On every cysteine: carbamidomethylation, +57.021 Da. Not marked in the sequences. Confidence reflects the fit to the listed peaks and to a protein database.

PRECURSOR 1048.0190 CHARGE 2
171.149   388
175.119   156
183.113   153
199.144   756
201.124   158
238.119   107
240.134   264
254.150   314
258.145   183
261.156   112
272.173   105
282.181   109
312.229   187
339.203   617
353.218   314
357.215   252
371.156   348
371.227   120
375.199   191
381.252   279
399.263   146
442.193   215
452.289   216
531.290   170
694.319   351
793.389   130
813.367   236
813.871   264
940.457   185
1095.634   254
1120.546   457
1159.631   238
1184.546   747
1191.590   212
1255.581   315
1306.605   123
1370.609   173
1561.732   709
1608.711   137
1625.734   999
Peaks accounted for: 171.149 -> a2 | 183.113 -> int IS-H2O | 199.144 -> b2 | 201.124 -> int IS | 261.156 -> y2 | 312.229 -> b3 | 371.156 -> int PSAD | 371.227 -> int VISA | 375.199 -> y3 | 381.252 -> b4-H2O | 399.263 -> b4 | 442.193 -> int PSADA | 452.289 -> b5-H2O | 531.290 -> y5 | 694.319 -> y6 | 793.389 -> y7 | 813.367 -> y15++ | 813.871 -> y15++ M+1 | 940.457 -> y8 | 1120.546 -> y10-CH4SO | 1184.546 -> y10 | 1191.590 -> y11-CH4SO | 1255.581 -> y11 | 1306.605 -> y12-CH4SO | 1370.609 -> y12 | 1561.732 -> y15-CH4SO | 1608.711 -> y15-NH3 | 1625.734 -> y15
Best candidate: VVISAPSADAPM(ox)FVM(diox)GVNNK
Est. probability: 70%
Other contenders: VVISAPSADAP(ox)MFVM(diox)GVNNK - 20%
Same sequence; the site is what is uncertain.
Precursor neutral mass: 2094.023 Da

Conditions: Proteins were digested with trypsin. Data acquired on Q Exactive.